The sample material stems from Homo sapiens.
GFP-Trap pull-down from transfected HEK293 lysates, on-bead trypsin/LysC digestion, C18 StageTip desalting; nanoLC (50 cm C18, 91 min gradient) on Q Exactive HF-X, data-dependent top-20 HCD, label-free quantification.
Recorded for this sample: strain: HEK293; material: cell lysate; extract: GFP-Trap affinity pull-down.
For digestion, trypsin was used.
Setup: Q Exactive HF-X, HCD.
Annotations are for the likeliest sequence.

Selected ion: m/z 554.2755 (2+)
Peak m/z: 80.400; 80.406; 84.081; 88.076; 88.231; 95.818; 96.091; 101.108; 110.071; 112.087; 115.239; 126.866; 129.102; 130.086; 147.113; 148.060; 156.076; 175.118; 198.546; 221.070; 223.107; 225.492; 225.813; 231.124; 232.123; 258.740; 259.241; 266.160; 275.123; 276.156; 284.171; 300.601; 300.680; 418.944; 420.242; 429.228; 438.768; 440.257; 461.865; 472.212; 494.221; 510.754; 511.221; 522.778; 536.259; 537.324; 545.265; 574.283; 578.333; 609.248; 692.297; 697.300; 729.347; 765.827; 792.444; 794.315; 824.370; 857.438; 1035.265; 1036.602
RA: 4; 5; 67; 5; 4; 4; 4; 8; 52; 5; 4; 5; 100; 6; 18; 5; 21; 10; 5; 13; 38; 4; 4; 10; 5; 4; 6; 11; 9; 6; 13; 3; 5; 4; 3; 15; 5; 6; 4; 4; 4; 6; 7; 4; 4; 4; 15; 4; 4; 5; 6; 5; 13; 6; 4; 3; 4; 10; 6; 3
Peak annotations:
- Imm-K-NH3, 84.08
- Imm-K, 101.11
- Imm-H, 110.07
- y1-H2O+, 129.10
- y1-NH3+, 130.09
- y1+, 147.11
- a2+, 223.11
- y2-H2O+, 266.16
- y2+, 284.17
- y7++, 429.23
- b8-H2O++, 472.21
- b4+, 494.22
- y8++, 510.75
- p-H2O++, 545.27
- b5+, 609.25
- y6+, 729.35
- b7+, 824.37
- y7+, 857.44
Candidates, best first:
#1 SYKDDSKHK 99%
Formula: C47H74N14O17 | Backbone bonds with an ion: 7 of 8 | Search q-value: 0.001 | Source protein: Bcl-2-associated transcription factor 1 (BCLAF1, Q9NYF8) | Location: 735-743 | Neutral mass: 1106.536 Da | Order taken from the database: S6-K7